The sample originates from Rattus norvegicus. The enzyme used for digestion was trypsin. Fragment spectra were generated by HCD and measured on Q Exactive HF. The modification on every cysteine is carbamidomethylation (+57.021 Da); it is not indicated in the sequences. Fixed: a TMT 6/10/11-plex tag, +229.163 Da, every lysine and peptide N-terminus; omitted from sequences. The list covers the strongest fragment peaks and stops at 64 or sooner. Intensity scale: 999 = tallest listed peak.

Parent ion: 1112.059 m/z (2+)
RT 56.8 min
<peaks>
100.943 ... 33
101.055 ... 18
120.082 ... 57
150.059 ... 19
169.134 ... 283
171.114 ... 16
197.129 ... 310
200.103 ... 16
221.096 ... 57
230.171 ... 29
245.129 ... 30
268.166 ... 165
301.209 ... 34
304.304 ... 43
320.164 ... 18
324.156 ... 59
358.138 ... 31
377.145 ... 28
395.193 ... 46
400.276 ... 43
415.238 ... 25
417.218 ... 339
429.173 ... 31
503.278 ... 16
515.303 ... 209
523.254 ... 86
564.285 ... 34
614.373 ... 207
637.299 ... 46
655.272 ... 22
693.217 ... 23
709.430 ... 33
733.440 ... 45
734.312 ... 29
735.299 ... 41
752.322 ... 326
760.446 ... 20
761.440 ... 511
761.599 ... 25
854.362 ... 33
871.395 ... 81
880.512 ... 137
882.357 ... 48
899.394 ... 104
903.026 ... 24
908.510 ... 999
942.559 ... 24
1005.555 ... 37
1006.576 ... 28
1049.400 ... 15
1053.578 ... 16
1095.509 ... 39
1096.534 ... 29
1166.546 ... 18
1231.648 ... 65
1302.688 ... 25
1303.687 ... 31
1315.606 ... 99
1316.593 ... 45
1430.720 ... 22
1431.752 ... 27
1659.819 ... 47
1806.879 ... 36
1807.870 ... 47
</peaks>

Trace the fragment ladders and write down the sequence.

Converting the precursor at m/z 1112.059 (2+) to neutral mass gives 2222.103 Da.

y series, read from the C-terminus, beginning at water plus a proton (19.018):
y1 150.059: +131.041 = M
y2 221.096: +71.037 = A
y3 320.164: +99.068 = V
y4 417.218: +97.054 = P
y5 564.285: +147.067 = F
y(n) 1315.606: +751.321 = an unassigned stretch
Difference between MH+ and the last y ion: 907.50 = an unassigned stretch

b series (read from the N-terminus; start 1.007, a proton):
b1 301.209: +300.202 = A with the terminal +229.16
b2 400.276: +99.067 = V
b3 515.303: +115.027 = D
b4 614.373: +99.070 = V
b5 761.440: +147.067 = F
b6 908.510: +147.070 = F
b7 1005.555: +97.045 = P
b9 1231.648: +226.093 = possibly E + P
b10 1302.688: +71.040 = A
b(n) 1659.819: +357.131 = an unassigned stretch
b(n) 1806.879: +147.060 = F

From these steps alone: AVDVFFP{226.093}A{357.131}FPVAM.

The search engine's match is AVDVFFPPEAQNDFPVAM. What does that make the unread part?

PE weighs 226.095, for the gap of 226.093.
QND weighs 357.128, for the gap of 357.131.
The whole peptide comes to 2222.092 Da, against 2222.103 measured.

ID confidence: secure, 99%
Ion assignments: b6 = 908.510; b5 = 761.440; y4 = 417.218; internal PV = 197.129; internal PV-CO = 169.134; b3 = 515.303; b4 = 614.373; internal PVA = 268.166; a6 = 880.512; y12 = 1315.606; internal PPEAQ = 523.254; b9 = 1231.648; internal PPE = 324.156; Imm-F = 120.082; y2 = 221.096; b14 M+1 = 1807.870; b13 = 1659.819; internal PPEA = 395.193; internal PPEAQN = 637.299; a5 = 733.440; b2 = 400.276; b7 = 1005.555; b14 = 1806.879; b1 = 301.209; y5 = 564.285; internal QND = 358.138; internal AQND = 429.173; b10 M+1 = 1303.687; internal FP = 245.129; intact tag = 230.171; internal NDF = 377.145; b10 = 1302.688; internal FPVA = 415.238; internal PEAQND = 655.272; y1 = 150.059; y3 = 320.164; internal AQ = 200.103; internal VA = 171.114